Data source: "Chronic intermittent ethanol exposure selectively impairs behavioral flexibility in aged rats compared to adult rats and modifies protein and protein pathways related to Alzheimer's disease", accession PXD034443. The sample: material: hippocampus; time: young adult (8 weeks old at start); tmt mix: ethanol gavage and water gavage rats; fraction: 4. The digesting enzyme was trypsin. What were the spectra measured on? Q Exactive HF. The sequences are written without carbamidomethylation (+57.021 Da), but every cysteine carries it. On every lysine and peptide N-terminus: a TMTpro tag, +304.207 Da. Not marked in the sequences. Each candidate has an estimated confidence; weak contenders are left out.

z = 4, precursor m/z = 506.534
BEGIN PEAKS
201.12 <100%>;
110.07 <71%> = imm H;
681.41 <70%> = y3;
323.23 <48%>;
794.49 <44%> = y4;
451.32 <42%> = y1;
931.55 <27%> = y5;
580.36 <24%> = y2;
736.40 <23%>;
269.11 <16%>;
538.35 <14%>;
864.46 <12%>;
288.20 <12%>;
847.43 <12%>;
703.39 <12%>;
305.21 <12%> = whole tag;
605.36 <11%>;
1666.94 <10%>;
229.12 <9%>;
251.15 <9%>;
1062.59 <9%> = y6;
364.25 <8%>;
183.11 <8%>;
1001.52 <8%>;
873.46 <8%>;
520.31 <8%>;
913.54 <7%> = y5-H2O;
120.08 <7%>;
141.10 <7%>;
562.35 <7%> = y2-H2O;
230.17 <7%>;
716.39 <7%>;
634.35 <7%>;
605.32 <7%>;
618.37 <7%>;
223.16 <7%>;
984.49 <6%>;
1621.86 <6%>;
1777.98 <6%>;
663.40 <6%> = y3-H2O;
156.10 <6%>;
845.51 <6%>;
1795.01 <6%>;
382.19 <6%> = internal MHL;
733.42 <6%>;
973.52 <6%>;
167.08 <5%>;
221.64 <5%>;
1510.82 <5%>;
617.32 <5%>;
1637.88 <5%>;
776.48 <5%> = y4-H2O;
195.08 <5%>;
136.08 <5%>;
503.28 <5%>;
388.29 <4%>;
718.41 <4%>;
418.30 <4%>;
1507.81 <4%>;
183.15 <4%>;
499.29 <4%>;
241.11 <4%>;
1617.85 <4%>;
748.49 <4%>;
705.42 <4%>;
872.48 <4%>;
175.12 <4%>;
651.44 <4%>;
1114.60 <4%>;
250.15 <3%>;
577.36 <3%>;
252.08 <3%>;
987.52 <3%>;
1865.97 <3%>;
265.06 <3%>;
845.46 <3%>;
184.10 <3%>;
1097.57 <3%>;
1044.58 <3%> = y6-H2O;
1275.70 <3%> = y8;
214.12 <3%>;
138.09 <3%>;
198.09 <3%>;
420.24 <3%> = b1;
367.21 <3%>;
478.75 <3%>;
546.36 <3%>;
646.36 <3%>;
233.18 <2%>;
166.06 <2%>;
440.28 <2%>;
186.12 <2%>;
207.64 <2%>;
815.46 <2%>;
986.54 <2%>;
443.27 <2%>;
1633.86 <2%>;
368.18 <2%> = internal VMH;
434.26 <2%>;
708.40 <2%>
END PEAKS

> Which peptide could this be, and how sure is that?
DLQSNVMHLTEK
ID confidence: very high
Likely also present: HGFGPITTDIR (3+), giving 175.12 [y1], 288.20 [y2], 499.29 [b2], 605.32 [y5], 646.36 [b3], 703.39 [b4], 718.41 [y6], 815.46 [y7], 872.48 [y8]